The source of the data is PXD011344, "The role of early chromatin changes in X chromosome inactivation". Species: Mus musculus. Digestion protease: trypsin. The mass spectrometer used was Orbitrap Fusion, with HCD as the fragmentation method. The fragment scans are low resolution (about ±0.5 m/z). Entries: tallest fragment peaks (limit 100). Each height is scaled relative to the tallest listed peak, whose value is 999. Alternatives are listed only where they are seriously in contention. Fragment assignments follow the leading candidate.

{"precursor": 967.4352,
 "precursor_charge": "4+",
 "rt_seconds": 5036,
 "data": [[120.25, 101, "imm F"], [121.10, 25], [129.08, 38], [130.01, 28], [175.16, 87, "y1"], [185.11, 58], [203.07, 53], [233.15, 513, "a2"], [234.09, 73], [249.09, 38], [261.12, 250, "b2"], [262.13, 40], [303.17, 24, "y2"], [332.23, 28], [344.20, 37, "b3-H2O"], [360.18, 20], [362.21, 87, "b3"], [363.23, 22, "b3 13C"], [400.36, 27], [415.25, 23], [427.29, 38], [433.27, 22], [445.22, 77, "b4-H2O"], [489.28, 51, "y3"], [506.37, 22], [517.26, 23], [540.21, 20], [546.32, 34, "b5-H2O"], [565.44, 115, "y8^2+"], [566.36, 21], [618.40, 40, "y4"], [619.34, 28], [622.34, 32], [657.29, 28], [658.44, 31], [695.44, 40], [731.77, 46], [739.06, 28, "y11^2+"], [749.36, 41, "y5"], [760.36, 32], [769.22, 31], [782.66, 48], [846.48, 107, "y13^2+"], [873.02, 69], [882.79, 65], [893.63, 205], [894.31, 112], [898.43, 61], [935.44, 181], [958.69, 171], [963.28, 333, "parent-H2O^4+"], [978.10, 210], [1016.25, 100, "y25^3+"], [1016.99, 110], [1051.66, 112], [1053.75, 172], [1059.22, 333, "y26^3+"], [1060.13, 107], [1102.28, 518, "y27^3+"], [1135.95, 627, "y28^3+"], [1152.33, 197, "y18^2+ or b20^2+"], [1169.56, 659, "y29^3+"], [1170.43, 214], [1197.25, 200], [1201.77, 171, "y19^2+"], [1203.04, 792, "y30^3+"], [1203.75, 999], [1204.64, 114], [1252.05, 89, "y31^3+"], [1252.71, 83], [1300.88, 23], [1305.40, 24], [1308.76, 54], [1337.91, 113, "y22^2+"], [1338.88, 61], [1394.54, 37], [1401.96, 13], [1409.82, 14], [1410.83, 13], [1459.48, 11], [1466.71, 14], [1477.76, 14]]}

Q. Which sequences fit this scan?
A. LFTTTEQDEQGSKVSDFFDQSSFLHNEMEWQR, very strong, 99%

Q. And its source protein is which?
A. Inositol 1,4,5-trisphosphate-gated calcium channel ITPR3 (Itpr3, P70227), residues 2154 to 2185.

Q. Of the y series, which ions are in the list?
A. y1, y2, y3, y4, y5, y8, y11, y13, y19, y22, y25, y26, y27, y28, y29, y30 and y31.